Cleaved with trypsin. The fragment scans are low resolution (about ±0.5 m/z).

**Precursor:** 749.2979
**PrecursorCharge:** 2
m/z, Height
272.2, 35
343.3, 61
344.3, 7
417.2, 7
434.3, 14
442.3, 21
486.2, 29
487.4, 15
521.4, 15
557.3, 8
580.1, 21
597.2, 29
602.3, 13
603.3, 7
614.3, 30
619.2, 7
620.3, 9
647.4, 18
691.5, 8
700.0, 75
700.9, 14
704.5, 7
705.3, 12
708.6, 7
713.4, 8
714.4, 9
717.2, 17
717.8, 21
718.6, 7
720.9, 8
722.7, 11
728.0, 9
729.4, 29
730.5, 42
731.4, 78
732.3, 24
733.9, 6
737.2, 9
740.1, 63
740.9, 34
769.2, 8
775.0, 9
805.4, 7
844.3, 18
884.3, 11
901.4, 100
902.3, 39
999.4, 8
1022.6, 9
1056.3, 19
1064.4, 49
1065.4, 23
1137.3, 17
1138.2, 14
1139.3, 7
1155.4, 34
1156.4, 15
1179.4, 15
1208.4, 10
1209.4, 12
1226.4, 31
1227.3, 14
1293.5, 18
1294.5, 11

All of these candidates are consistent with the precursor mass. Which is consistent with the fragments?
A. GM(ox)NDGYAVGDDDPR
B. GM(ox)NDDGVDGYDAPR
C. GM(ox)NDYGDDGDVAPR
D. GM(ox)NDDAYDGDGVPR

Choice C (GM(ox)NDYGDDGDVAPR).

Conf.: 0.99
Ions assigned: {"272.2": "y2+", "343.3": "y3+", "442.3": "y4+", "557.3": "y5+", "614.3": "y6+", "729.4": "y7+", "844.3": "y8+", "901.4": "y9+", "1064.4": "y10+", "1179.4": "y11+", "1293.5": "y12+", "647.4": "y12++", "720.9": "y13++", "597.2": "b5+", "769.2": "b7+", "884.3": "b8+", "1056.3": "b10+", "1155.4": "b11+", "1226.4": "b12+", "417.2": "b4-NH3+", "580.1": "b5-NH3+", "1137.3": "b11-H2O+", "1208.4": "b12-H2O+", "1209.4": "b12-NH3+", "740.1": "p-H2O++", "902.3": "y9+ M+1", "1065.4": "y10+ M+1", "1138.2": "b11-H2O+ M+1", "1156.4": "b11+ M+1", "1227.3": "b12+ M+1", "1294.5": "y12+ M+1"}